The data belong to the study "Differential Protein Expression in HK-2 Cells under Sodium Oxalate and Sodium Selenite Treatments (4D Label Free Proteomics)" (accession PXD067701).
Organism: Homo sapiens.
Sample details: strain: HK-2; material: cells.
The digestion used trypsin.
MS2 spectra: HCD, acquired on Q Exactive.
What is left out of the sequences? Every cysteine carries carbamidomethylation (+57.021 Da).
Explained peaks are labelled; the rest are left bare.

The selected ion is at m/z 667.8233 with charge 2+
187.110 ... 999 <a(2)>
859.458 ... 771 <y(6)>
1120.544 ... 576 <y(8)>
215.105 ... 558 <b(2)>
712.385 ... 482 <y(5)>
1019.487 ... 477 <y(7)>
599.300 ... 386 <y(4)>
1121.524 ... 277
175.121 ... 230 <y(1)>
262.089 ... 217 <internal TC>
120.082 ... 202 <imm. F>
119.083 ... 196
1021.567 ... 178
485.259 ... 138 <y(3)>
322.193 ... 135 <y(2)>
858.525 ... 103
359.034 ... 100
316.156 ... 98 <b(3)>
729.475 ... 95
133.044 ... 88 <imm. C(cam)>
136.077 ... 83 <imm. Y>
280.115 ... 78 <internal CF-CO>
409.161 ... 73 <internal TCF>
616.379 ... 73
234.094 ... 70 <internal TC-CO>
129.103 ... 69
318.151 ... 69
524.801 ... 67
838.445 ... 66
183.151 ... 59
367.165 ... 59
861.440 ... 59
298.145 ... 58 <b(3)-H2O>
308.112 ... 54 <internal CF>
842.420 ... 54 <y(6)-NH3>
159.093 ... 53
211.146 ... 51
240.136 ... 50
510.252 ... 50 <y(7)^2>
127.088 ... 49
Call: DVTCFLNYFR (99%)
Error: +14.6 ppm
Cleavages seen: 8 of 9
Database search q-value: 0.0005
Source protein: C-type lectin domain family 4 member E (CLEC4E, Q9ULY5)
Protein's organism: Homo sapiens
Measured neutral mass: 1333.632 Da
Termini: one end was not made by the enzyme
Order not fixed by the main ion series: D1-V2